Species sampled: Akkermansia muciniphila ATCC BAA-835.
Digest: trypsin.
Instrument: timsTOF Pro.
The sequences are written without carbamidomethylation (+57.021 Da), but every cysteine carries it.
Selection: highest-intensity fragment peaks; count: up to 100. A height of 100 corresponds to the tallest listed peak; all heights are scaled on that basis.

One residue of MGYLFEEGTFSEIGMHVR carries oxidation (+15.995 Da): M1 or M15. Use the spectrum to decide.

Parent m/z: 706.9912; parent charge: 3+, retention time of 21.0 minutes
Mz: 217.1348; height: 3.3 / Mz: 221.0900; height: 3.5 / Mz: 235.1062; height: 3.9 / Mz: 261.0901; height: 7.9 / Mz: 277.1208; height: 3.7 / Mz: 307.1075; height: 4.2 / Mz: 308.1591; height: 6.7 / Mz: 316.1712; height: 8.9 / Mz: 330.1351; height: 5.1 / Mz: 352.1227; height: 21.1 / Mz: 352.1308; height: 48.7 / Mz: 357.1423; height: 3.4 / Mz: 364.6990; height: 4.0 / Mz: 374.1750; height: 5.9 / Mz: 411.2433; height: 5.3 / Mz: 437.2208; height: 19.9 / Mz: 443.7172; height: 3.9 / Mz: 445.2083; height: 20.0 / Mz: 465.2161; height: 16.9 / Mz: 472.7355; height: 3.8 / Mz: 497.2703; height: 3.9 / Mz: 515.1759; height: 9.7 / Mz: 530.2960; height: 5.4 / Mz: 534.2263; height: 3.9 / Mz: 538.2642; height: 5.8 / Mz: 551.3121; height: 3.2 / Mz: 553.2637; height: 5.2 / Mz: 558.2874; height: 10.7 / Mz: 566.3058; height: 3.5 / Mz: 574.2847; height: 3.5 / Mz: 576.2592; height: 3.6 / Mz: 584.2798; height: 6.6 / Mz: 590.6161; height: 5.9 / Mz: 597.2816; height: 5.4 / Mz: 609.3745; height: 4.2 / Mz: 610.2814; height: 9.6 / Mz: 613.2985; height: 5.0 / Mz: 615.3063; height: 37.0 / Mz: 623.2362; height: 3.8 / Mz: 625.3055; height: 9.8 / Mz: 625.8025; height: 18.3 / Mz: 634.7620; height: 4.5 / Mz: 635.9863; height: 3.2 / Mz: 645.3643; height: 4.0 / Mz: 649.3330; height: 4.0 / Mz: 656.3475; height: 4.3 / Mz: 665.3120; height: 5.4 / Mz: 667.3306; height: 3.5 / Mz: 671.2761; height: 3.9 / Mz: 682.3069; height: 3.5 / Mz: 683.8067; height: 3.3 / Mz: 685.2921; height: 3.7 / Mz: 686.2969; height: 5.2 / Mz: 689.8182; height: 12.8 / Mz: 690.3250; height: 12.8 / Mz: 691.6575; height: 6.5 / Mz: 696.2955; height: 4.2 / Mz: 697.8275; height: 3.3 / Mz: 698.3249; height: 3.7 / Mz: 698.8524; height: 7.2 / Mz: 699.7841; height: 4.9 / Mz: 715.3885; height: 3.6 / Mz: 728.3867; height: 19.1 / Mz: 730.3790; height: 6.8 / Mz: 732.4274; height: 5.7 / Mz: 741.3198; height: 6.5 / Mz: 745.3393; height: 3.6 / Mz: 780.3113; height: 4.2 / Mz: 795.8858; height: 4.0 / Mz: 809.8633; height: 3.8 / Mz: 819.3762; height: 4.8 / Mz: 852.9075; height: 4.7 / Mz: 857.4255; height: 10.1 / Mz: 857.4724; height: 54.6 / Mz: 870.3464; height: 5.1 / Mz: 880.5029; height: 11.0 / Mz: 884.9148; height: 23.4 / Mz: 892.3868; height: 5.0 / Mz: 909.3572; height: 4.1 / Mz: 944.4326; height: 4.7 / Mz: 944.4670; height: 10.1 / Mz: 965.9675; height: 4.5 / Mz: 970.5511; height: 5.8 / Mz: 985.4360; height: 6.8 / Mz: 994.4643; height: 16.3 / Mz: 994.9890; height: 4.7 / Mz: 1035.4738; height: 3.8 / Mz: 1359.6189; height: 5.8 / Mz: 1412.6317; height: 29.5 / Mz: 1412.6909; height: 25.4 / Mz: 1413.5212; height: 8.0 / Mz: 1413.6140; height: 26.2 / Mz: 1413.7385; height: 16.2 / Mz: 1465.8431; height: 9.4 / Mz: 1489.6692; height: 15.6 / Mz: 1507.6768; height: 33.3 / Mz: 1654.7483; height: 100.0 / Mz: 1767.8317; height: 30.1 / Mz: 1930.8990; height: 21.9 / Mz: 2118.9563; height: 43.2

The modification must be on M15, not on M1, to fit b3 at 352.1308, y5 at 615.3063 and y14 at 1654.7483. Assigned site M15: MGYLFEEGTFSEIGM[Oxidation]HVR.

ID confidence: 0.99
Ion assignments: 221.0900 = internal-GY, 235.1062 = internal-FS, 308.1591 = y5++, 352.1308 = b3, 364.6990 = y6++, 411.2433 = y3, 437.2208 = a4, 465.2161 = b4, 472.7355 = y8++, 553.2637 = internal-YLFE, 558.2874 = y4, 615.3063 = y5, 625.3055 = y11++, 689.8182 = y12++, 690.3250 = y12++ isotope, 728.3867 = y6, 741.3198 = b6, 745.3393 = y13-H2O++, 819.3762 = y14-NH3++, 857.4255 = y7, 944.4670 = y8, 965.9675 = y16++, 994.4643 = y17++, 1489.6692 = y13-H2O, 1507.6768 = y13, 1654.7483 = y14, 1767.8317 = y15, 1930.8990 = y16, 2118.9563 = parent
Probable second peptide in the scan: AIMEIPGVDQLTK (2+, m/z 707.88): 316.1712 = b3, 445.2083 = b4, 857.4724 = y8, 970.5511 = y9